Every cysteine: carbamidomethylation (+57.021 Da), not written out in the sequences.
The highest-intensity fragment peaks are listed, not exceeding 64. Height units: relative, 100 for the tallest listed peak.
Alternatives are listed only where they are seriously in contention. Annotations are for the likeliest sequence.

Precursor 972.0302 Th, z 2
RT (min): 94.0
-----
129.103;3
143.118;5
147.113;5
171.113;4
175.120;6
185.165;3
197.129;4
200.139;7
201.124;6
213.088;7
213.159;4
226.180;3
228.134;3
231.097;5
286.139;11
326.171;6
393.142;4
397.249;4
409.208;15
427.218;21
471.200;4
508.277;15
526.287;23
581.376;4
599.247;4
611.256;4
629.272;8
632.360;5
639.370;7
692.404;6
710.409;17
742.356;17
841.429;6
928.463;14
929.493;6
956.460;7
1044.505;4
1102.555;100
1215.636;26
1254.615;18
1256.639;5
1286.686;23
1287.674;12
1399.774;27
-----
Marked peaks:
129.103 y1-18
147.113 y1
185.165 internal VL-28
201.124 internal TV
213.088 b2-18
213.159 internal VL
231.097 b2
326.171 b3-18
427.218 b4-18
471.200 internal PNGAM
526.287 b5-18
632.360 y6
639.370 b6-18
710.409 b7-18
1102.555 y11
1215.636 y12
1286.686 y13
Candidate: ETITVLALPNGAMSAIVDK
Confidence: 90%
Lower-ranked matches: n/a
PTMs: none; Share of listed intensity explained: 54%; Cleavages seen: 6 of 18; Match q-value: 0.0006; Measured neutral mass: 1942.046 Da

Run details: Biological source: Solanum lycopersicum. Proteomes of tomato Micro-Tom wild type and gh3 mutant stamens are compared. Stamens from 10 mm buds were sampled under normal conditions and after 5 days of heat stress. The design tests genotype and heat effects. Conditions of this sample: strain: Micro-Tom; material: stamens from 10 mm floral buds. Protease used: trypsin. Acquired on Q Exactive.